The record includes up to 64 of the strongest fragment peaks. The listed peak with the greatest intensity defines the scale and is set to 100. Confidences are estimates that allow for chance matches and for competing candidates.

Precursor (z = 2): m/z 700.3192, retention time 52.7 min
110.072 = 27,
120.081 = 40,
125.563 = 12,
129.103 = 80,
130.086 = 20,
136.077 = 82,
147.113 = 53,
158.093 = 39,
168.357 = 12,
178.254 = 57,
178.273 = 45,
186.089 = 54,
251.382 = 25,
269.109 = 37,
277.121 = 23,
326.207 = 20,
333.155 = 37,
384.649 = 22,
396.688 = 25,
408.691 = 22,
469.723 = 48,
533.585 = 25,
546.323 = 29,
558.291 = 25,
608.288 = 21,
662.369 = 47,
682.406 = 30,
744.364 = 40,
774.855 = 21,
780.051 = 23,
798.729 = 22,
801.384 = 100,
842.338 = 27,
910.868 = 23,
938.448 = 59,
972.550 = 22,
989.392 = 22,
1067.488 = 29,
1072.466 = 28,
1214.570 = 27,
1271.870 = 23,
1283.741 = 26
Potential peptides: {"NAFEHGGEFTYK": "99%"}
Elemental formula: C64H86N16O20
Monoisotopic mass: 1398.6204 Da
Precursor error: +2.4 ppm
Matched intensity: 59%
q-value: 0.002
Organism: Homo sapiens
Order not shown by the fragments: N1-A2, G7-E8, T10-Y11
Peak identities: 801.38 [y7], 136.08 [immonium Y], 129.10 [y1-H2O], 938.45 [y8], 186.09 [b2], 147.11 [y1], 469.72 [y8++], 120.08 [immonium F], 744.36 [y6], 158.09 [a2], 333.16 [b3], 1067.49 [y9], 1072.47 [b10-H2O], 110.07 [immonium H], 842.34 [b8], 1214.57 [y10], 558.29 [y4], 277.12 [int. FE], 989.39 [b9], 130.09 [y1-NH3]

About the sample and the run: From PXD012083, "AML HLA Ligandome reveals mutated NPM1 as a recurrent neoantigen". Species sampled: Homo sapiens. Recorded for this sample: clinical group: acute myeloid leukemia; extract: HLA-bound peptides (immunoprecipitation). Note that the peptides were measured with no protease digestion. The peptide ions were fragmented by HCD.